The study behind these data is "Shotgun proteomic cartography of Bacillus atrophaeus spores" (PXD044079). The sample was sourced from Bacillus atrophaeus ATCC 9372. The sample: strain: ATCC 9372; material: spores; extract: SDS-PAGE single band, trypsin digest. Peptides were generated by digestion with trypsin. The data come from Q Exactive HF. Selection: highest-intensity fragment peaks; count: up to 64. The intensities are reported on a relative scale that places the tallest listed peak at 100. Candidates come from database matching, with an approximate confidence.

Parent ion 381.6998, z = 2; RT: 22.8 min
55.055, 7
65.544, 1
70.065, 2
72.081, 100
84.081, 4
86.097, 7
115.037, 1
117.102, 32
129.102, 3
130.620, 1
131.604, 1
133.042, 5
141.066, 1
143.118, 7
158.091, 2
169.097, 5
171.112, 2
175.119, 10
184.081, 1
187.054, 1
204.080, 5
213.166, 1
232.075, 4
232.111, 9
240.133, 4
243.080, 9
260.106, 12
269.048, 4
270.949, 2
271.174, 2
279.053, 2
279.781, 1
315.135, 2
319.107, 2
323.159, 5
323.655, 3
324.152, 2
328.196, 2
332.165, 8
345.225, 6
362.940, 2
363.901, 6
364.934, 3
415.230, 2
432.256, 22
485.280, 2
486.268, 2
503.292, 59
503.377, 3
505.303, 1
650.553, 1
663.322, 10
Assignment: VC(+57.02)ASGLR (99%)
Modifications: carbamidomethylation on C2
Error: -0.5 ppm
Explained intensity: 73%
Observed mass: 761.385 Da
Residues whose order the peaks leave open: G5-L6
Peak labels:
55.055, 7 = none
65.544, 1 = none
70.065, 2 = none
72.081, 100 = V immonium
84.081, 4 = none
86.097, 7 = L/I immonium
115.037, 1 = none
117.102, 32 = none
129.102, 3 = none
130.620, 1 = none
131.604, 1 = none
133.042, 5 = C(cam) immonium
141.066, 1 = none
143.118, 7 = internal GL-CO
158.091, 2 = y1-NH3
169.097, 5 = none
171.112, 2 = internal GL
175.119, 10 = y1
184.081, 1 = none
187.054, 1 = none
204.080, 5 = internal C(+57.02)A-CO
213.166, 1 = none
232.075, 4 = internal C(+57.02)A
232.111, 9 = a2
240.133, 4 = none
243.080, 9 = none
260.106, 12 = b2
269.048, 4 = none
270.949, 2 = none
271.174, 2 = y2-NH3
279.053, 2 = none
279.781, 1 = none
315.135, 2 = none
319.107, 2 = internal C(+57.02)AS
323.159, 5 = y6-H2O^2
323.655, 3 = y6-NH3^2
324.152, 2 = none
328.196, 2 = y3-NH3
332.165, 8 = y6^2
345.225, 6 = y3
362.940, 2 = none
363.901, 6 = none
364.934, 3 = none
415.230, 2 = y4-NH3
432.256, 22 = y4
485.280, 2 = y5-H2O
486.268, 2 = y5-NH3
503.292, 59 = y5
503.377, 3 = none
505.303, 1 = none
650.553, 1 = none
663.322, 10 = y6